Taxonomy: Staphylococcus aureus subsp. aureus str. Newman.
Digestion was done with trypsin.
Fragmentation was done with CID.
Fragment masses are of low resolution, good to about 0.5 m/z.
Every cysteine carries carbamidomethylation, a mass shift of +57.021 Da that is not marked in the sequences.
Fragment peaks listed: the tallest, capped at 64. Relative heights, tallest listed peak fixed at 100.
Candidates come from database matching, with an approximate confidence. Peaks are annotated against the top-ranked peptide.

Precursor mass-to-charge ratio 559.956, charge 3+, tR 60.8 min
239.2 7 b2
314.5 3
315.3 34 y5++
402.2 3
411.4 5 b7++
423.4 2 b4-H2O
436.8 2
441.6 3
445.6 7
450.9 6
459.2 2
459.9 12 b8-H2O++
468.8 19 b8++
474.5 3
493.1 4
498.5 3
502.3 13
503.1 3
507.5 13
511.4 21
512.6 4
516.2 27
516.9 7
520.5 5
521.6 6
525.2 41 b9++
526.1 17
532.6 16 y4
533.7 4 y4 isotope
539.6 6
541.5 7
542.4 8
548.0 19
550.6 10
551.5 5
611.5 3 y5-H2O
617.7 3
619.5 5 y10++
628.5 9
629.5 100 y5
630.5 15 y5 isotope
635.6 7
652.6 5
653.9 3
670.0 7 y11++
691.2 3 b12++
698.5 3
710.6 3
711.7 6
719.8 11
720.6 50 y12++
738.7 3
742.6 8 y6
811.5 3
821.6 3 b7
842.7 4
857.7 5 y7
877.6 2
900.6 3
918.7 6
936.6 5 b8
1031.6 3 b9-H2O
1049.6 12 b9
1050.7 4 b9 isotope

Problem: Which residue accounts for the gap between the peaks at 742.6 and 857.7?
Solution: Gap 115.1: aspartate (D), residue mass 115.0.

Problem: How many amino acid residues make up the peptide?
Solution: Residues: 14.

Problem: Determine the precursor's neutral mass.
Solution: 1676.846 Da, the result of (m/z minus 1.00728) times 3.

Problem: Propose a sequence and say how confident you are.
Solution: THTTK(+8)EDDIPSFIR(+10)
Reliability: confident

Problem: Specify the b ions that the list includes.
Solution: b2, b7, b8, b9 and b12.